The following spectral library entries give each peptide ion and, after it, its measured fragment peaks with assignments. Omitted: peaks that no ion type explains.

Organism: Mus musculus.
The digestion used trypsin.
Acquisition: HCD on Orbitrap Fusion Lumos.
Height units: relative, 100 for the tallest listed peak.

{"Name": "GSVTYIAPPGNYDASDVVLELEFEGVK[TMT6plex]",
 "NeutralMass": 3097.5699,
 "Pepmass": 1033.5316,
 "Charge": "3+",
 "Mz": [120.081,136.076,201.123,215.139,230.170,237.123,243.134,265.118,277.118,327.166,345.177,366.177,376.276,378.203,475.344,490.230,508.241,529.241,532.366,547.215,603.314,621.326,643.397,644.267,661.408,674.350,692.363,808.476,919.508,937.519,1050.604,1179.645,1292.731,1391.795],
 "RelativeIntensity": [6,9,5,6,23,8,18,12,5,8,7,7,100,6,23,10,7,9,95,6,8,5,9,22,41,10,6,55,9,33,20,14,12,5],
 "ann": ["imm(F)","imm(Y)","int VT","int LE-CO","intact tag","int TY-CO","int LE","int TY","int EF","b4-H2O","b4","int PPGN","y1","int TYI","y2","b5-H2O","b5","int PPGNY","y3","int PGNYD","b6-H2O","b6","y4-H2O","int PPGNYD","y4","b7-H2O","b7","y5","y6-H2O","y6","y7","y8","y9","y10"]}
Match probability: 0.99

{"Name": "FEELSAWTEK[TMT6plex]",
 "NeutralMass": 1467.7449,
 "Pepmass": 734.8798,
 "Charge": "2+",
 "Mz": [120.081,159.076,159.091,183.113,201.123,215.139,225.123,230.170,231.097,241.082,243.134,249.123,259.092,277.118,288.134,354.166,372.177,376.276,378.166,388.150,406.161,417.177,487.308,505.318,588.355,606.366,774.434,792.444,845.470,863.481,932.502,950.513,1063.597,1174.629,1192.638],
 "RelativeIntensity": [71,3,14,6,3,10,4,42,4,6,6,74,19,90,8,4,5,73,4,4,38,7,7,49,4,100,7,93,5,56,7,72,16,3,7],
 "ann": ["imm(F)","int SA","imm(W)","int LS-H2O","int LS","int EL-CO","int EL-H2O","intact tag","int TE","int EE-H2O","int EL","a2","int EE","b2","int WT","int EEL-H2O","int EEL","y1","a3","b3-H2O","b3","int WTE","y2-H2O","y2","y3-H2O","y3","y4-H2O","y4","y5-H2O","y5","y6-H2O","y6","y7","y8-H2O","y8"]}
Match probability: 0.99

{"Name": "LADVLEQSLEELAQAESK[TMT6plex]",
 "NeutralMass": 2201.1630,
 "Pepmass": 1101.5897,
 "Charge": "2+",
 "Mz": [157.133,185.128,185.165,187.108,213.160,215.103,215.139,230.170,240.097,243.134,258.108,259.092,286.140,300.155,328.187,342.202,371.192,371.229,372.177,376.276,399.224,457.230,463.308,484.313,512.308,574.341,592.351,663.388,773.436,774.421,791.446,862.484,975.568,1086.600,1087.602,1104.610,1215.643,1216.643,1233.653,1234.656,1346.738,1347.740,1415.755,1416.757,1433.769,1434.773,1561.827,1562.832],
 "RelativeIntensity": [8,17,8,25,9,11,9,42,7,26,7,8,20,100,13,8,12,42,9,40,38,8,76,8,13,9,52,84,15,22,60,92,45,9,10,39,11,11,42,44,20,26,6,8,25,40,9,15],
 "ann": ["a2","b2","int VL-CO","int DV-CO","int VL","int DV","int LE-CO","intact tag","int EQ-H2O","int LE","int EQ","int EE","int ADV","b3","int DVL","int VLE","int LEQ","a4","int LEE","y1","b4","int DVLE","y2","a5","b5","y3-H2O","y3","y4","y5-H2O","y5-NH3","y5","y6","y7","y8-H2O","y8-H2O isotope","y8","y9-H2O","y9-H2O isotope","y9","y9 isotope","y10","y10 isotope","y11-H2O","y11-H2O isotope","y11","y11 isotope","y12","y12 isotope"]}
Match probability: 0.99

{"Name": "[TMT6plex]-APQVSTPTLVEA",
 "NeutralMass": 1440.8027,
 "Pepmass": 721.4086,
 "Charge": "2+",
 "Mz": [171.113,181.097,185.165,199.108,201.087,201.123,213.160,219.097,226.119,229.118,230.170,273.213,294.181,300.156,301.207,312.192,325.187,411.260,412.219,498.324,526.319,597.392,625.387,684.424,694.409,712.419,785.472,795.456,813.467,983.572,993.556,1011.567,1096.656,1106.640,1124.651],
 "RelativeIntensity": [9,30,5,15,31,9,3,3,8,10,10,6,15,3,27,9,6,4,3,6,51,19,56,5,25,54,20,33,100,8,43,40,10,4,16],
 "ann": ["int TP-CO","int TP-H2O","int LV-CO","int TP","y2-H2O","int VE-CO","int LV","y2","int PQ","int VE","intact tag","a1","int PTL-H2O","y3-H2O","b1","int PTL","int PQV","int PTLV","int PQVS","a3","b3","a4","b4","a5","b5-H2O","b5","a6","b6-H2O","b6","a8","b8-H2O","b8","a9","b9-H2O","b9"]}
Match probability: 0.99

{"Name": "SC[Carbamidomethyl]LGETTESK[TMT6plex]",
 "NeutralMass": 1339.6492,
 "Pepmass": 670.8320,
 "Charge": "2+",
 "Mz": [133.043,159.076,171.113,187.071,220.075,230.170,246.127,248.070,270.108,274.122,288.119,300.155,331.143,361.154,376.276,418.175,463.308,547.217,574.339,592.351,675.388,693.398,776.434,794.445,905.478,923.487,962.498,980.509,1075.584,1093.593],
 "RelativeIntensity": [3,3,4,6,18,31,12,81,3,5,4,8,4,7,34,6,70,4,8,52,4,80,10,86,12,26,16,100,4,27],
 "ann": ["imm(C(cam))","int GE-CO","int LG","int GE","a2","intact tag","int C[Carbamidomethyl]L-CO","b2","int GET-H2O","int C[Carbamidomethyl]L","int GET","int LGE","int C[Carbamidomethyl]LG","b3","y1","b4","y2","b5","y3-H2O","y3","y4-H2O","y4","y5-H2O","y5","y6-H2O","y6","y7-H2O","y7","y8-H2O","y8"]}
Match probability: 0.99

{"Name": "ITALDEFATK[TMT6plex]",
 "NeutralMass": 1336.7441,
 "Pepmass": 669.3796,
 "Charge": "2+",
 "Mz": [120.081,145.097,157.134,173.092,185.128,187.144,197.128,201.123,215.139,217.082,229.118,230.170,245.077,249.124,268.166,277.118,286.176,300.156,358.161,376.276,392.146,401.203,429.199,459.314,463.183,477.324,530.350,548.361,677.420,695.429,806.461,824.472,921.488,939.499,1052.582,1123.620,1224.667],
 "RelativeIntensity": [12,6,11,13,7,15,66,5,17,5,11,34,17,4,62,6,11,11,8,54,9,10,3,4,4,84,6,100,3,83,16,49,6,75,21,18,3],
 "ann": ["imm(F)","int TA-CO","int AL-CO","int TA","int AL","a2","b2-H2O","int LD-CO","b2","int DE-CO","int LD","intact tag","int DE","int EF-CO","b3-H2O","int EF","b3","int ALD","int LDE","y1","int DEF","int TALD","int ALDE","y2-H2O","int DEFA","y2","y3-H2O","y3","y4-H2O","y4","y5-H2O","y5","y6-H2O","y6","y7","y8","y9"]}
Match probability: 0.99